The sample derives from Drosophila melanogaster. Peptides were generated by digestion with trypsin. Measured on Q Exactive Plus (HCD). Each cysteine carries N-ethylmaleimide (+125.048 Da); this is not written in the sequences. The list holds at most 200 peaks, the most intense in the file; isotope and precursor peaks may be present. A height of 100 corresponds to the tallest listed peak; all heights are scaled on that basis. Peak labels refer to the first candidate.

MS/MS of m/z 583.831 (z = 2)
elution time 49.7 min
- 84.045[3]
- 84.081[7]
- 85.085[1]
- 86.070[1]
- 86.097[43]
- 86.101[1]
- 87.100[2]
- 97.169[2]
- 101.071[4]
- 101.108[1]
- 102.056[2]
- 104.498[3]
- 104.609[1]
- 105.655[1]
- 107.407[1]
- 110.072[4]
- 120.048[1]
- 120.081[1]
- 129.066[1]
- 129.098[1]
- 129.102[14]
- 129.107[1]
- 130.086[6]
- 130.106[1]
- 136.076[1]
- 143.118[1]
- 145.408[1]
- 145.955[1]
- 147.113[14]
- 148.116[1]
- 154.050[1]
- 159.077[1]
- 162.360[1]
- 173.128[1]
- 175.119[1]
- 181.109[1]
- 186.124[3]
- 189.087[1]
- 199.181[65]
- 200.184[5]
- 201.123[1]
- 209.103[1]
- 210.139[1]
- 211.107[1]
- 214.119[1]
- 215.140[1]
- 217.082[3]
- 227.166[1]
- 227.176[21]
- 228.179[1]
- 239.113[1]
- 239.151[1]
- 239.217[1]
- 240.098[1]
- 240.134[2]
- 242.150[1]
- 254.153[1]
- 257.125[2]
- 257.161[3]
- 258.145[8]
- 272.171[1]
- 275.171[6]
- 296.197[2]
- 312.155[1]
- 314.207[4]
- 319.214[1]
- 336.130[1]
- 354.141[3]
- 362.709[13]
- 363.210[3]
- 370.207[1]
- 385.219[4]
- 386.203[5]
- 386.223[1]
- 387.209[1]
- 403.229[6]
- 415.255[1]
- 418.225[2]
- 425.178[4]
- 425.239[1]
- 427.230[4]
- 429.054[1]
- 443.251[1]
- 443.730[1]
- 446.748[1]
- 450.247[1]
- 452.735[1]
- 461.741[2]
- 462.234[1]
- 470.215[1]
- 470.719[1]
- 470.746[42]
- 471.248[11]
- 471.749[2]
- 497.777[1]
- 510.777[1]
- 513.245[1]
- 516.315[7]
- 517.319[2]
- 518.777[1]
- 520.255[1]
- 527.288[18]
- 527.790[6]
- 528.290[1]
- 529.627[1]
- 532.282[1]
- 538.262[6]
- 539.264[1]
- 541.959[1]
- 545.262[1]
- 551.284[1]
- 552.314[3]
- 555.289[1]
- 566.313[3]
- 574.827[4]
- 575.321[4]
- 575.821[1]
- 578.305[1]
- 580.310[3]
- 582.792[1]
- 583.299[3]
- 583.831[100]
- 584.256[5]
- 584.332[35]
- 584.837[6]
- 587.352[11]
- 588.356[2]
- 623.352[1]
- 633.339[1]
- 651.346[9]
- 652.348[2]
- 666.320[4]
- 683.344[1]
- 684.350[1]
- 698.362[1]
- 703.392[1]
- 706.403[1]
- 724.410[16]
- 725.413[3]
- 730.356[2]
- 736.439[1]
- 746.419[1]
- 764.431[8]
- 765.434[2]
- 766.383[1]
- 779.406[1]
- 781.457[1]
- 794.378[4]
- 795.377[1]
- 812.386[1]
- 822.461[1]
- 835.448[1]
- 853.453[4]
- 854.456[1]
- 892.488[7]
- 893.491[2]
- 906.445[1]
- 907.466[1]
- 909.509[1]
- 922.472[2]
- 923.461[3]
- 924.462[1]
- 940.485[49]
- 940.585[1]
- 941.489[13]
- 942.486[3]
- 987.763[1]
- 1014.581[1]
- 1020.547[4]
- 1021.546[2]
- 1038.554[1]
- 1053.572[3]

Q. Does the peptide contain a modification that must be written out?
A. No, nothing to report.

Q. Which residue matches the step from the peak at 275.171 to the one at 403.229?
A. It works out to 128.058, which fits glutamine (Q) (residue mass 128.059).

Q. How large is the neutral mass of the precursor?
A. 1165.647 Da, from (m/z − 1.00728) × 2.

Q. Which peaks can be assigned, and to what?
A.
84.045 immonium E-H2O
84.081 immonium K-NH3
85.085 immonium K-NH3 isotope
86.097 immonium L/I
87.100 immonium L/I isotope
101.071 immonium Q
101.108 immonium K
102.056 immonium E
110.072 immonium H
129.102 y1-H2O
130.086 y1-NH3
130.106 y1-H2O isotope
147.113 y1
148.116 y1 isotope
173.128 int(IS-CO)
181.109 int(HA-CO)
189.087 int(SE-CO)
199.181 a2
200.184 a2 isotope
201.123 int(IS)
209.103 int(HA)
217.082 int(SE)
227.176 b2
228.179 b2 isotope
242.150 int(IQ)
257.125 int(QQ)
257.161 y2-H2O
258.145 y2-NH3
275.171 y2
296.197 b3-H2O
314.207 b3
336.130 int(SEH-H2O)
354.141 int(SEH)
362.709 y6^2
363.210 y6^2 isotope
370.207 int(IQQ)
385.219 y3-H2O
386.203 y3-NH3
386.223 y3-H2O isotope
387.209 y3-NH3 isotope
403.229 y3
415.255 a4
418.225 y7-H2O^2
425.178 int(SEHA)
425.239 b4-H2O
427.230 y7^2
443.251 b4
446.748 b8^2
450.247 int(HAIQ)
461.741 y8-H2O^2
462.234 y8-NH3^2
470.746 y8^2
471.248 y8^2 isotope
471.749 y8^2 2nd isotope
510.777 b9^2
516.315 y4
517.319 y4 isotope
518.777 y9-NH3^2
527.288 y9^2
527.790 y9^2 isotope
528.290 y9^2 2nd isotope
552.314 a5
574.827 precursor-H2O^2
575.321 precursor-NH3^2
575.821 precursor-NH3^2 isotope
580.310 b5
583.831 precursor^2
584.332 precursor^2 isotope
584.837 precursor^2 2nd isotope
587.352 y5
588.356 y5 isotope
623.352 a6
633.339 b6-H2O
651.346 b6
652.348 b6 isotope
724.410 y6
725.413 y6 isotope
736.439 a7
746.419 b7-H2O
764.431 b7
765.434 b7 isotope
835.448 y7-H2O
853.453 y7
854.456 y7 isotope
892.488 b8
893.491 b8 isotope
922.472 y8-H2O
923.461 y8-NH3
924.462 y8-NH3 isotope
940.485 y8
941.489 y8 isotope
942.486 y8 2nd isotope
1020.547 b9
1021.546 b9 isotope
1053.572 y9

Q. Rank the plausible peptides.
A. LISEHAIQQK - 99%

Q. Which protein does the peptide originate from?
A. Nucleoprotein TPR (Mgtor, A1Z8P9), residues 1232 to 1241.

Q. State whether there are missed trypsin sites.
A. No missed sites.

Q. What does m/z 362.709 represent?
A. Assignment for m/z 362.709: y6^2, i.e. the last 6 residues (HAIQQK), charge 2+.